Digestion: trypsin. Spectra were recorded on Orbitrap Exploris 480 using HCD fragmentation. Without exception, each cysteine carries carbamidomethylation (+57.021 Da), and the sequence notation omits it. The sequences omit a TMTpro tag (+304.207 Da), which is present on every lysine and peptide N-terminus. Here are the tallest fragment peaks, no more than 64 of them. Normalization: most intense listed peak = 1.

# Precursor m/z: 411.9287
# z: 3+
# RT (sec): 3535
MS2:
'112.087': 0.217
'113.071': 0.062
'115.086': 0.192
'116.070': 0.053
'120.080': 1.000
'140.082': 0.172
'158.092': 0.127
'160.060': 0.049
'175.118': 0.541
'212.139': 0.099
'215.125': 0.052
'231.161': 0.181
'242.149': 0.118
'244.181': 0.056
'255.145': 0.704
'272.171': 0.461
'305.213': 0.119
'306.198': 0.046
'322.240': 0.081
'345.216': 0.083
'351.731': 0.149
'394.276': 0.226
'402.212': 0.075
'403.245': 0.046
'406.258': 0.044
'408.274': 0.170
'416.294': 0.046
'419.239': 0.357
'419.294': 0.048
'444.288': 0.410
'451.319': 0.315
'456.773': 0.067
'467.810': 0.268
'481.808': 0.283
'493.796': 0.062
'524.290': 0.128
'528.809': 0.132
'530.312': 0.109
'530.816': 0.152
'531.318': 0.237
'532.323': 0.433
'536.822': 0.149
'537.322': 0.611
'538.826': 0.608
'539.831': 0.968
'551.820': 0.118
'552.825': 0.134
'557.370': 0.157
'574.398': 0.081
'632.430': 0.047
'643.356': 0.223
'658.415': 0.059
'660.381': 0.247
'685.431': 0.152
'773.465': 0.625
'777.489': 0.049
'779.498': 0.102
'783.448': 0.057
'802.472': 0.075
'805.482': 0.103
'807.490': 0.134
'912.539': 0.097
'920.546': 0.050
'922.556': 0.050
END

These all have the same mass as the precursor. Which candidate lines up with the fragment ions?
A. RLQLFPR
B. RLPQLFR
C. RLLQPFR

A: RLQLFPR. The matched b and y ions number 11 for A, 5 for B and 7 for C.

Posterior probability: 0.99
Fragment ions: 120.080 is immonium F, 255.145 is y2-NH3, 773.465 is y6, 175.118 is y1, 272.171 is y2, 532.323 is y4, 419.239 is y3, 481.808 is b5²⁺, 660.381 is y5, 643.356 is y5-NH3, 112.087 is immonium R-NH3, 231.161 is b1²⁺, 408.274 is b4²⁺, 557.370 is b2-NH3, 685.431 is b3-NH3, 351.731 is b3²⁺, 158.092 is y1-NH3, 305.213 is tag ion, 242.149 is internal-LQ, 574.398 is b2, 402.212 is y3-NH3